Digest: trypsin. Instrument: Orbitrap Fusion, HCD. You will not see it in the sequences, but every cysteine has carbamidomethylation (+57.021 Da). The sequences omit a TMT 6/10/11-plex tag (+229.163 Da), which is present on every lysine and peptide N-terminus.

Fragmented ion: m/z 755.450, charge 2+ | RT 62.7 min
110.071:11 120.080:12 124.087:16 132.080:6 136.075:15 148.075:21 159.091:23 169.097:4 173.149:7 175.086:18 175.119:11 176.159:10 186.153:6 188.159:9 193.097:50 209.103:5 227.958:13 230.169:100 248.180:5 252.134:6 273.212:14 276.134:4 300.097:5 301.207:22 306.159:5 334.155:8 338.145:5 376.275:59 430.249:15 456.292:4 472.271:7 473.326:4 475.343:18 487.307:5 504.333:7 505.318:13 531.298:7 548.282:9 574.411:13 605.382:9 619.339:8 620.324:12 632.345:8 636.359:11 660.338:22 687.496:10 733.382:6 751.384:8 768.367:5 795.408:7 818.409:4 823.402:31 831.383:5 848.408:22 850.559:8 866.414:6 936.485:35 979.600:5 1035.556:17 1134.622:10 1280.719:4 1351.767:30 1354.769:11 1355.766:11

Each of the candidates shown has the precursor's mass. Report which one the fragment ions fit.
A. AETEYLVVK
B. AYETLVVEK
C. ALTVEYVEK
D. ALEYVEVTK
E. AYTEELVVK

Option A: AETEYLVVK.

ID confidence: confident
Annotation:
y1: 376.275
y2: 475.343
y3: 574.411
y4: 687.496
y5: 850.559
y6: 979.600
b1: 301.207
b2: 430.249
b3: 531.298
b4: 660.338
b5: 823.402
b6: 936.485
b7: 1035.556
b8: 1134.622
a1: 273.212
a4: 632.345
a5: 795.408
Imm-Y: 136.075
whole tag: 230.169